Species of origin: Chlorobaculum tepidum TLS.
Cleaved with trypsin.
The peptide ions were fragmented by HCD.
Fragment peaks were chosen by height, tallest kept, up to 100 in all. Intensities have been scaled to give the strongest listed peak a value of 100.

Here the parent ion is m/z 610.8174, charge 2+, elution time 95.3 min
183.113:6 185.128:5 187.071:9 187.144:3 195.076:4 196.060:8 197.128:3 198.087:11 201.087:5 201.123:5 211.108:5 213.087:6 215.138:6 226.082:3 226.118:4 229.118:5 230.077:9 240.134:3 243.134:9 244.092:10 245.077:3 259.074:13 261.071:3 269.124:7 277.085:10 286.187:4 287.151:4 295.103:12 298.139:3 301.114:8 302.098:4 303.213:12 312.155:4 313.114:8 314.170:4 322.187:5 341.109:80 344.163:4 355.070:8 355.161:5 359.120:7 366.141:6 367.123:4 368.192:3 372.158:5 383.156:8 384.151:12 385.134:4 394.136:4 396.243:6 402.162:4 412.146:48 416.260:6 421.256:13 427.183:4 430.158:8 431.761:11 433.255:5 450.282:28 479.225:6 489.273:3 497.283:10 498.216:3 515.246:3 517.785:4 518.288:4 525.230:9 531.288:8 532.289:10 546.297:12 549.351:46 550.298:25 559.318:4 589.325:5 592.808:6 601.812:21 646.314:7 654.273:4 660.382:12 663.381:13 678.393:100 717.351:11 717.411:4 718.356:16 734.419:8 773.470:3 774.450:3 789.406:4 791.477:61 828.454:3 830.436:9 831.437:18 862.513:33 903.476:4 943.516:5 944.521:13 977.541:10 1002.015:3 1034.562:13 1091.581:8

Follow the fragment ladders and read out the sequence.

The neutral mass is 1219.620 Da for the 2+ precursor at m/z 610.8174.

y series | from C-terminus | start H2O + H+ (19.018):
y2 303.213: +284.195 = maybe K + R; order not shown
y3 450.282: +147.069 = F
y4 549.351: +99.069 = V
y5 678.393: +129.042 = E
y6 791.477: +113.084 = L/I
y7 862.513: +71.036 = A
y8 977.541: +115.028 = D
y9 1034.562: +57.021 = G
y10 1091.581: +57.019 = G
From the last y ion up to MH+: 129.05 = E

Stepping through the b ions from the N-terminus, beginning from a proton (1.007):
b ion 187.071: +186.064 = maybe W, or A + D, or E + G; order not shown
b ion 244.092: +57.021 = G
b ion 359.120: +115.028 = D
b ion 430.158: +71.038 = A

These steps get as far as EGGDALEVF[gap 284.195], leaving the gaps open. L stands for leucine or isoleucine, which have the same mass.

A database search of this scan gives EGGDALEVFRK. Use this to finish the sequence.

Gap 284.195 -> RK (284.196)
Its calculated mass is 1219.620 Da, and the precursor gives 1219.620.

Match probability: 99%
Fragment ions: 185.13 AL internal; 187.07 b2; 201.12 EV-CO internal; 211.11 EV-H2O internal; 215.14 LE-CO internal; 226.08 b3-H2O; 229.12 EV internal; 230.08 GGD internal; 243.13 LE internal; 244.09 b3; 286.19 y2-NH3; 301.11 GGDA internal; 303.21 y2; 314.17 ALE internal; 341.11 b4-H2O; 359.12 b4; 396.24 y6²⁺; 402.16 a5; 412.15 b5-H2O; 430.16 b5; 431.76 y7²⁺; 433.26 y3-NH3; 450.28 y3; 489.27 y8²⁺; 517.79 y9²⁺; 518.29 y9²⁺ iso1; 525.23 b6-H2O; 532.29 EVFR internal; 546.30 y10²⁺; 549.35 y4; 601.81 prec-H2O²⁺; 654.27 b7-H2O; 660.38 y5-H2O; 678.39 y5; 773.47 y6-H2O; 774.45 y6-NH3; 791.48 y6; 862.51 y7; 977.54 y8; 1034.56 y9; 1091.58 y10